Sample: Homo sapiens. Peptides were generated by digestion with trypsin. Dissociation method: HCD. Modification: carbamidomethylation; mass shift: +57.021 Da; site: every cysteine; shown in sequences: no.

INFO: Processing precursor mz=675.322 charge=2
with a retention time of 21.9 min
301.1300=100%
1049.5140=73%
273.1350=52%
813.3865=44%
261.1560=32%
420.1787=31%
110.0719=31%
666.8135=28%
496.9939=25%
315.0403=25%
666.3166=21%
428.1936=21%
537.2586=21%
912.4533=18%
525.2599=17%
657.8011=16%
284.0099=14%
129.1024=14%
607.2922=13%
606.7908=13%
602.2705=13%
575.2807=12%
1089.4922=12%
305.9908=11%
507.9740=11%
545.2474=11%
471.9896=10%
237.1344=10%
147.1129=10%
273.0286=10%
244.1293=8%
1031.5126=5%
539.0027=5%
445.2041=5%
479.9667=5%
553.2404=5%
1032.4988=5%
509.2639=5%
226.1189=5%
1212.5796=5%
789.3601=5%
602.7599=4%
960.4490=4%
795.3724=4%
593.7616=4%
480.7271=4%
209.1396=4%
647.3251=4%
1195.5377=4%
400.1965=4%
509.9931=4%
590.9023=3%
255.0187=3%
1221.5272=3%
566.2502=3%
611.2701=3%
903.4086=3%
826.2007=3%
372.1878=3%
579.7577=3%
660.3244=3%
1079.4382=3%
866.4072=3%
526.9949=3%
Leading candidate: HYHVHTNAENK
Est. probability: 0.99
Mods: none
Chemical formula: C58H84N20O18
Backbone bonds with an ion: 9 of 10
Species: Homo sapiens
Precursor neutral mass: 1348.629 Da
Interpreted peaks:
mz,ion
147.11,y1
261.16,y2
575.28,y5
813.39,y7
912.45,y8
1049.51,y9
525.26,y9^2
1212.58,y10
606.79,y10^2
301.13,b2
537.26,b4
445.20,b7^2
960.45,b8
480.73,b8^2
1089.49,b9
545.25,b9^2
602.27,b10^2
129.10,y1-H2O
244.13,y2-NH3
372.19,y3-H2O
795.37,y7-H2O
1031.51,y9-H2O
1032.50,y9-NH3
420.18,b3-H2O
593.76,b10-NH3^2
273.14,a2
509.26,a4
666.32,precursor-H2O^2
666.81,precursor-NH3^2
209.14,int(HV-CO)
237.13,int(HV)
400.20,int(YHV)
110.07,Imm-H
607.29,y10^2 M+1